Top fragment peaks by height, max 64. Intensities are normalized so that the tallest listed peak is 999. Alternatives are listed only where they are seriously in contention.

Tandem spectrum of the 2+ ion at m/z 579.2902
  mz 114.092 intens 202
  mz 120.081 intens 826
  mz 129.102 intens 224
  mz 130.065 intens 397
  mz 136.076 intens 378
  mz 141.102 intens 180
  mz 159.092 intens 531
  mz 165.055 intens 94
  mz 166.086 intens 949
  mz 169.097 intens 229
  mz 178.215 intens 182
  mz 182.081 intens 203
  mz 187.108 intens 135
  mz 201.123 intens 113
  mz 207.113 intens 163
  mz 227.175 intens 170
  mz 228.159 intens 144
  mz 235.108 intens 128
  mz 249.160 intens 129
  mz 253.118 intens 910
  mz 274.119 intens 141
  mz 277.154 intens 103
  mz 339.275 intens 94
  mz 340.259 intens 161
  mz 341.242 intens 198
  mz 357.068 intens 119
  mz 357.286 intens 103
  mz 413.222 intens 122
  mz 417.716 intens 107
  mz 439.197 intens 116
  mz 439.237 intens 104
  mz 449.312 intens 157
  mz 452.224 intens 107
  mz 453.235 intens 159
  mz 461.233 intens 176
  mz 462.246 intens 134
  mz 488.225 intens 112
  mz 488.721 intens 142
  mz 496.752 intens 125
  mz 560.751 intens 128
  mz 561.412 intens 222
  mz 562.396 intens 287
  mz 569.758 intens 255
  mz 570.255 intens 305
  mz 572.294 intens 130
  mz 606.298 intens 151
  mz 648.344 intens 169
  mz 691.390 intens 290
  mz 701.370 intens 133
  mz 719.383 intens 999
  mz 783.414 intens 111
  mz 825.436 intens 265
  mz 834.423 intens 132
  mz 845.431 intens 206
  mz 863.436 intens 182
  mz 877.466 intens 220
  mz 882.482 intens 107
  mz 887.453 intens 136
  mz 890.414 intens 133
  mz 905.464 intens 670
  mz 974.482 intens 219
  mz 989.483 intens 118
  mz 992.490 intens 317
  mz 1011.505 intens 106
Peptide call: APVGHSGIWSF (confidence 0.99)
Theoretical neutral mass: 1156.5665 Da
Share of listed intensity explained: 53%
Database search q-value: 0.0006
From protein: Ankyrin repeat and KH domain-containing protein 1 (ANKHD1, Q8IWZ3)
Species: Homo sapiens
Observed mass: 1156.566 Da
Matched peaks:
- 166.086: y1
- 253.118: y2
- 439.197: y3
- 890.414: y8
- 989.483: y9
- 169.097: b2
- 462.246: b5
- 606.298: b7
- 719.383: b8
- 905.464: b9
- 453.235: b9²⁺
- 992.490: b10
- 496.752: b10²⁺
- 235.108: y2-H2O
- 701.370: b8-H2O
- 887.453: b9-H2O
- 974.482: b10-H2O
- 141.102: a2
- 691.390: a8
- 877.466: a9
- 274.119: int WS
- 120.081: immonium F
- 159.092: immonium W

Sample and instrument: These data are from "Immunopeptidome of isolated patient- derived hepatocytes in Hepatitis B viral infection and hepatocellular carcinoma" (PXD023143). In terms of species, the sample is from Homo sapiens. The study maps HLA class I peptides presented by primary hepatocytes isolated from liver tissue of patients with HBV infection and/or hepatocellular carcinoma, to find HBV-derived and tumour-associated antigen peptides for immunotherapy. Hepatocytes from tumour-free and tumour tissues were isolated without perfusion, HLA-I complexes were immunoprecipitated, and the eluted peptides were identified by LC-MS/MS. Sample conditions: extract: HLA-I bound peptides (immunoprecipitation). No protease was added before measurement. Recorded with HCD fragmentation (instrument: Orbitrap Fusion Lumos).